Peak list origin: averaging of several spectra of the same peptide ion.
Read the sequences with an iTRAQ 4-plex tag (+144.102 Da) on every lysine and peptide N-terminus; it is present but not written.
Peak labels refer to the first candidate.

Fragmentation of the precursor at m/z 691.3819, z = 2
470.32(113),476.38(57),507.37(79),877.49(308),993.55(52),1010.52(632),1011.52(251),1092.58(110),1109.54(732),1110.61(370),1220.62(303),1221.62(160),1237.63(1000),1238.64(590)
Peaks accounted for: 1109.54 -> y8; 1010.52 -> y7; 1110.61 -> y8 iso1; 1011.52 -> y7 iso1; 470.32 -> b3-NH3; 1092.58 -> y8-NH3; 993.55 -> y7-NH3
Top hit: QVDEFLNTK (prob. 90%)
Modifications: only the fixed ones
Molecular formula: C56[13C]6H100N14[15N]2O19
Monoisotopic mass: 1380.7493 Da
Share of listed intensity explained: 48%
Protein: Rhodanese-like domain-containing protein 4, chloroplastic (STR4, Q9M158)
Protein's organism: Arabidopsis thaliana
Order not shown by the fragments: D3-K9

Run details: Sample: Arabidopsis thaliana. Ions fragmented via CID. Low-resolution MS/MS; allow 0.5 m/z on fragment masses.